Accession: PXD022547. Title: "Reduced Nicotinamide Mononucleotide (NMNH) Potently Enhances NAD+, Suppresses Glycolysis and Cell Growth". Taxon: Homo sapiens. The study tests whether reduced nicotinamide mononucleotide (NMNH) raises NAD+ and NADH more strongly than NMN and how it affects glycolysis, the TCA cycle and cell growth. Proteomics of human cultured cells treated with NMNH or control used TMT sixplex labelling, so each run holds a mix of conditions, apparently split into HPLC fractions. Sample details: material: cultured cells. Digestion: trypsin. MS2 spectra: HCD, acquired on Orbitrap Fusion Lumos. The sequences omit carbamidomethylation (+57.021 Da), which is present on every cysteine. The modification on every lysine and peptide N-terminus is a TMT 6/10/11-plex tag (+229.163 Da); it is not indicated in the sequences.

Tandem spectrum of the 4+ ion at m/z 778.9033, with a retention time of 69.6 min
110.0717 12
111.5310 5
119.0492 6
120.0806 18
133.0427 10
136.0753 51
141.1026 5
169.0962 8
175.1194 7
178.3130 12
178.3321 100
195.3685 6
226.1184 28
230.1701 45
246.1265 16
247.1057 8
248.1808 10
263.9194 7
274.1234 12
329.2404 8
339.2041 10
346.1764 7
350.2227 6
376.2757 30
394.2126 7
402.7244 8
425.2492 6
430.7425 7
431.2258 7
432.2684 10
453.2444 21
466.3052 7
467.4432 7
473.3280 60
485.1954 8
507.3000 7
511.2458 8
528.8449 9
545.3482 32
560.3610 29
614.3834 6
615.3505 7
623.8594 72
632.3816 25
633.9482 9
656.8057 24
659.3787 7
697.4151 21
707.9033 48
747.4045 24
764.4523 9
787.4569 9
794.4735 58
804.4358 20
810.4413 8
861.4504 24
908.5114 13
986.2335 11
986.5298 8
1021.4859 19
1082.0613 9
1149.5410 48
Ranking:
* TTLSN(deam)GGCQYLCLPAPQINPHSPK: 99%
PTMs: deamidation on N5; Formula: C130[13C]8H220N34[15N]2O41S2; Calculated mass: 3111.5887 Da; Precursor error: -1.5 ppm; Intensity explained: 68%; Backbone bonds with an ion: 18 of 23; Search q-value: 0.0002; Protein match: Low-density lipoprotein receptor (LDLR, P01130); Residues: 670-693; Residues the ladder does not order: T1-T2, Y10-C12, P16-I18
Explained peaks:
110.0717,immonium H
133.0427,immonium C(cam)
136.0753,immonium Y
141.1026,int(PA-CO)
169.0962,int(PA)
226.1184,int(PQ)
230.1701,intact tag
246.1265,int(LC-CO)
274.1234,int(LC)
339.2041,int(PQI)
376.2757,y1
432.2684,b2
453.2444,int(PQIN)
473.3280,y2
545.3482,b3
560.3610,y3
615.3505,y9-NH3^2
623.8594,y9^2
632.3816,b4
659.3787,y10^2
697.4151,y4
707.9033,y11^2
747.4045,b5
764.4523,y12^2
794.4735,y5
804.4358,b6
861.4504,b7
908.5114,y6
1021.4859,b8
1149.5410,b9